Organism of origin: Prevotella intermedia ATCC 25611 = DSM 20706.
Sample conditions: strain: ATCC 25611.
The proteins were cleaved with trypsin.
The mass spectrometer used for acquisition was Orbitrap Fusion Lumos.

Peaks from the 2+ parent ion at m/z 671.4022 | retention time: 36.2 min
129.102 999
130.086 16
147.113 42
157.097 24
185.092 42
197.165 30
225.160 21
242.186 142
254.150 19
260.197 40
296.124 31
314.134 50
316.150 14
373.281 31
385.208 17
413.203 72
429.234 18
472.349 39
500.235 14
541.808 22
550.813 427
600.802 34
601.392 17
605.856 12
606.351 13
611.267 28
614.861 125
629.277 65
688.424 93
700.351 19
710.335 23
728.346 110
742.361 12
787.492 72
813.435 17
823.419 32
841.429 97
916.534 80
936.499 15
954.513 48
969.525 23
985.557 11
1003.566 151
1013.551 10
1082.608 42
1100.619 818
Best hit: IKPSEVSEVLLK
ID confidence: high, 99%
Other contenders: none found
PTMs: none
Molecular formula: C61H108N14O19
Precursor error: -1.2 ppm
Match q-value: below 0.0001
Protein: ATP synthase subunit alpha (atpA, A0A0H5B643)
Position in protein: 5-16
Neutral mass: 1340.790 Da
Order not shown by the fragments: none
Interpreted peaks:
129.102	y1-18
130.086	y1-17
147.113	y1
157.097	int PS-28
185.092	int PS
225.160	b2-17
242.186	b2
260.197	y2
296.124	int PSE-18
314.134	int PSE
316.150	int SEV
373.281	y3
413.203	int PSEV
429.234	int SEVL
472.349	y4
500.235	int PSEVS
541.808	b10^2
550.813	y10^2
601.392	y5
605.856	y11-18^2
606.351	y11-17^2
614.861	y11^2
629.277	int PSEVSE
688.424	y6
787.492	y7
916.534	y8
969.525	b9
985.557	y9-18
1003.566	y9
1082.608	b10
1100.619	y10